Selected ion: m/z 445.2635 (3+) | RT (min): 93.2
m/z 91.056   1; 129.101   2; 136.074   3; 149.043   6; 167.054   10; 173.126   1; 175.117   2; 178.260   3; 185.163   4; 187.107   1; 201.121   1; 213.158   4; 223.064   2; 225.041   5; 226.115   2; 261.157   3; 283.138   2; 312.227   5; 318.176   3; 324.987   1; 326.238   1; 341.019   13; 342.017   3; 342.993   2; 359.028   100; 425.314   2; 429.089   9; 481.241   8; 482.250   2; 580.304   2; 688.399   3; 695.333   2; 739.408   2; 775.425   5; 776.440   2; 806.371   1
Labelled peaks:
m/z 261.157: y2
m/z 318.176: y3
m/z 481.241: y4
m/z 580.304: y5
m/z 695.333: y6
m/z 213.158: b2
m/z 312.227: b3
m/z 425.314: b4
m/z 129.101: y1-H2O
m/z 185.163: a2
m/z 136.074: imm. Y
Possible identities: {"VIVILTDVYGNK": "almost certain, 99%"}
Bonds covered: 8 of 11
Measured neutral mass: 1332.769 Da
Stretches of unproven order: V1-I2, L5-T6, N11-K12

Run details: Conditions of this sample: organism: Saccharomyces cerevisiae. Digestion was done with trypsin. Fragmentation: HCD.